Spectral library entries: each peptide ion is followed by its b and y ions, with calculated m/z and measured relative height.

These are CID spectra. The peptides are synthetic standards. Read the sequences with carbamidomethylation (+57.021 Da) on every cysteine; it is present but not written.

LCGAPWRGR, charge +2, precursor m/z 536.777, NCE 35
175.119 18 y1
232.140 15 y2
274.122 28 b2
287.664 5 y4 2+
331.143 57 b3
336.190 45 y5 2+
388.242 6 y3
400.220 79 y7 2+
402.181 26 b4
421.211 7 b7 2+
480.235 100 y8 2+
499.233 17 b5
574.321 9 y4
671.374 69 y5
685.313 10 b6
742.411 16 y6
799.432 32 y7
841.414 11 b7
898.435 22 b8
959.463 2 y8

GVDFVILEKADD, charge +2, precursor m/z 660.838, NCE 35
249.072 17 y2
272.124 4 b3
320.109 6 y3
345.669 1 y6 2+
402.211 1 y7 2+
419.193 11 b4
448.204 41 y4
451.745 1 y8 2+
501.287 10 b9 2+
518.261 41 b5
536.805 6 b10 2+
577.246 51 y5
582.793 8 y10 2+
594.319 100 b11 2+
631.345 40 b6
632.327 30 y11 2+
690.330 46 y6
744.429 44 b7
803.415 71 y7
873.472 44 b8
902.483 16 y8
1001.567 16 b9
1049.551 5 y9
1072.604 59 b10
1164.578 5 y10
1187.631 7 b11

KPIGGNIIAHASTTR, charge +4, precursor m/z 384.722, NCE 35
113.581 1 b2 2+
138.587 1 y2 2+
170.123 1 b3 2+
175.119 1 y1
189.111 1 y3 2+
198.634 1 b4 2+
226.155 2 b2
227.145 1 b5 2+
248.465 1 y7 3+
268.145 1 y5 2+
276.167 1 y2
284.166 5 b6 2+
286.159 12 y8 3+
323.854 9 y9 3+
334.535 1 b10 3+
336.675 2 y6 2+
339.239 4 b3
340.708 26 b7 2+
358.214 1 b11 3+
361.868 3 y10 3+
372.193 89 y7 2+
377.214 1 y3
387.224 1 b12 3+
396.261 1 b4
397.250 8 b8 2+
399.883 3 y12 3+
420.907 1 b13 3+
428.735 100 y8 2+
437.577 2 y13 3+
453.282 2 b5
454.589 1 b14 3+
464.246 1 y4
469.928 1 y14 3+
485.277 13 y9 2+
501.298 1 b10 2+
535.283 2 y5
542.299 1 y10 2+
567.325 14 b6
570.810 1 y11 2+
580.333 1 b12 2+
599.320 1 y12 2+
672.342 1 y6
680.409 8 b7
681.380 3 b14 2+
743.379 1 y7

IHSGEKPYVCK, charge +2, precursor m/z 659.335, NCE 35
251.150 43 b2
307.143 9 y2
338.182 8 b3
375.201 1 b7 2+
395.204 2 b4
406.212 5 y3
456.732 1 b8 2+
506.267 4 b9 2+
524.246 12 b5
569.275 5 y4
586.282 21 b10 2+
602.793 54 y10 2+
652.341 15 b6
666.328 9 y5
749.394 4 b7
794.423 15 y6
912.457 6 b8
923.466 6 y7
980.487 22 y8
1011.526 19 b9
1067.519 100 y9
1171.556 5 b10
1204.578 1 y10

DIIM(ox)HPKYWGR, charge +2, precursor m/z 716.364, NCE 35
229.118 6 b2
232.140 2 y2
342.202 8 b3
355.193 1 y5 2+
362.178 1 b6 2+
403.719 1 y6 2+
418.220 11 y3
426.226 1 b7 2+
472.248 11 y7 2+
489.238 8 b4
507.758 1 b8 2+
545.766 22 y8 2+
581.283 22 y4
600.797 1 b9 2+
602.308 29 y9 2+
626.297 32 b5
629.308 3 b10 2+
658.850 44 y10 2+
709.378 8 y5
723.349 1 b6
806.431 100 y6
851.444 6 b7
943.490 40 y7
1014.508 2 b8
1090.525 12 y8
1200.587 3 b9
1203.609 2 y9
1257.609 2 b10

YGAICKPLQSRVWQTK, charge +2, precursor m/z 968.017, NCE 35
292.129 2 b3
376.219 1 y3
405.213 3 b4
452.241 7 b8 2+
516.271 1 b9 2+
562.298 5 y4
565.244 5 b5
573.325 1 y9 2+
621.851 2 y10 2+
637.837 1 b11 2+
661.367 3 y5
685.899 5 y11 2+
687.372 2 b12 2+
693.339 8 b6
765.914 14 y12 2+
780.411 2 b13 2+
790.392 1 b7
817.468 4 y6
822.456 10 y13 2+
844.440 14 b14 2+
857.975 6 y14 2+
886.485 8 y15 2+
894.964 15 b15 2+
903.476 55 b8
904.500 28 y7
1031.534 4 b9
1032.558 7 y8
1118.566 1 b10
1145.643 2 y9
1242.695 100 y10
1274.667 4 b11
1370.790 13 y11
1373.736 7 b12
1530.821 12 y12
1559.815 10 b13
1643.905 1 y13
1687.874 2 b14
1714.942 1 y14
1771.964 1 y15
1788.921 1 b15

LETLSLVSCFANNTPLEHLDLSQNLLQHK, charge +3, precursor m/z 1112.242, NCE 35
344.182 2 b3
376.724 1 y6 2+
412.230 1 y3
457.266 1 b4
484.270 1 y8 2+
525.314 2 y4
540.812 2 y9 2+
544.298 1 b5
598.325 2 y10 2+
638.398 1 y5
654.867 1 y11 2+
657.382 2 b6
723.397 5 y12 2+
752.441 2 y6
756.450 3 b7
787.918 1 y13 2+
843.482 2 b8
844.460 2 y14 2+
880.500 3 y7
892.986 11 y15 2+
943.510 11 y16 2+
967.532 6 y8
1000.532 11 y17 2+
1003.513 2 b9
1057.553 22 y18 2+
1070.541 2 b19 2+
1080.616 12 y9
1093.072 19 y19 2+
1150.581 1 b10
1166.606 21 y20 2+
1184.596 2 b21 2+
1195.643 4 y10
1221.618 2 b11
1228.112 3 b22 2+
1246.621 28 y21 2+
1290.137 100 y22 2+
1308.727 5 y11
1335.661 2 b12
1339.671 55 y23 2+
1396.213 23 y24 2+
1439.729 37 y25 2+
1445.786 4 y12
1449.704 3 b13
1496.271 6 y26 2+
1546.795 9 y27 2+
1550.752 3 b14
1574.828 1 y13
1594.806 3 b28 2+
1647.805 1 b15
1687.913 1 y14
1760.889 1 b16
1784.965 1 y15
1886.013 1 y16
1889.931 1 b17

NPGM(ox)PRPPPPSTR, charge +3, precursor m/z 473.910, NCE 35
175.119 5 y1
182.103 1 y3 2+
212.103 8 b2
230.629 1 y4 2+
269.124 4 b3
276.167 3 y2
279.156 3 y5 2+
327.682 6 y6 2+
335.160 7 b6 2+
363.199 3 y3
376.208 37 y7 2+
416.160 21 b4
432.213 8 b8 2+
454.259 19 y8 2+
460.251 44 y4
502.785 100 y9 2+
513.213 1 b5
529.266 2 b10 2+
557.304 17 y5
576.303 70 y10 2+
604.814 91 y11 2+
623.306 7 b12 2+
653.340 26 y12 2+
654.357 17 y6
669.314 6 b6
751.410 8 y7
766.366 1 b7
863.419 1 b8
907.511 1 y8
960.472 1 b9
1057.525 1 b10

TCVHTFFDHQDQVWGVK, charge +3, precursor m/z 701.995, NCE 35
245.145 1 y4 2+
246.181 1 y2
262.086 11 b2
300.134 1 b5 2+
303.203 5 y3
361.154 6 b3
416.222 1 y7 2+
447.202 1 b7 2+
480.251 3 y8 2+
489.282 12 y4
498.213 9 b4
504.716 1 b8 2+
548.780 33 y9 2+
573.245 14 b9 2+
588.350 8 y5
599.261 8 b5
606.294 6 y10 2+
637.275 19 b10 2+
679.828 10 y11 2+
694.788 6 b11 2+
716.409 12 y6
746.329 4 b6
753.362 19 y12 2+
758.817 11 b12 2+
803.886 37 y13 2+
808.352 14 b13 2+
831.436 29 y7
872.416 86 y14 2+
893.397 4 b7
901.391 8 b14 2+
921.950 100 y15 2+
929.902 22 b15 2+
959.495 21 y8
979.436 14 b16 2+
1001.965 1 y16 2+
1008.424 19 b8
1096.553 6 y9
1145.483 4 b9
1211.580 2 y10
1358.649 1 y11
1388.569 1 b11
1505.717 2 y12
1516.627 1 b12
1606.765 1 y13
1615.696 1 b13